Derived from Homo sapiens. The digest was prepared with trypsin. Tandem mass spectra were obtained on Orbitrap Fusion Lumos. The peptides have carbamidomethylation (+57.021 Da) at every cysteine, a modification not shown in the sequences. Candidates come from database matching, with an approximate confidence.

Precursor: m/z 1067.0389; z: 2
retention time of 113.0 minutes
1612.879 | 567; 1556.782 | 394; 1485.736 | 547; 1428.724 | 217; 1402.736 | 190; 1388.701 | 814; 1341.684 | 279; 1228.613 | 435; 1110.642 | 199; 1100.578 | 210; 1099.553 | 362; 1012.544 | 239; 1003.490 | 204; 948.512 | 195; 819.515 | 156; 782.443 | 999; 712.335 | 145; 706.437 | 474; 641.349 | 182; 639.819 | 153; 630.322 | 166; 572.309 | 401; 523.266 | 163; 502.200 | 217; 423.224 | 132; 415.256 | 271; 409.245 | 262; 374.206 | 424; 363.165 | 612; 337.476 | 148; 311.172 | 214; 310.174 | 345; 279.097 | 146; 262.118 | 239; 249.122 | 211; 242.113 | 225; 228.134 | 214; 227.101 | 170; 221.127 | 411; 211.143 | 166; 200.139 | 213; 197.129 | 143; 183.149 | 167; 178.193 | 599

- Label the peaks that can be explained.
  310.17 is y2, 409.25 is y3, 572.31 is y4, 782.44 is y6, 1012.54 is y8, 1099.55 is y9, 1228.61 is y10, 1341.68 is y11, 1428.72 is y12, 1485.74 is y13, 1556.78 is y14, 249.12 is b2, 363.17 is b3, 630.32 is b6-H2O, 221.13 is a2, 183.15 is internal PI-CO, 200.14 is internal NL-CO, 211.14 is internal PI, 227.10 is internal EP, 228.13 is internal NL, 262.12 is internal FN, 374.21 is internal PIY

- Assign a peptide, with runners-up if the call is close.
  {"TFNLTAGSLESTEPIYVYK": "very strong, 99%"}

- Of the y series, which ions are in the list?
  y2, y3, y4, y6, y8, y9, y10, y11, y12, y13 and y14.

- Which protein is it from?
  Pyridoxal-dependent decarboxylase domain-containing protein 1 (PDXDC1, Q6P996), residues 662 to 680.

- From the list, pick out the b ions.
  b2 and b3.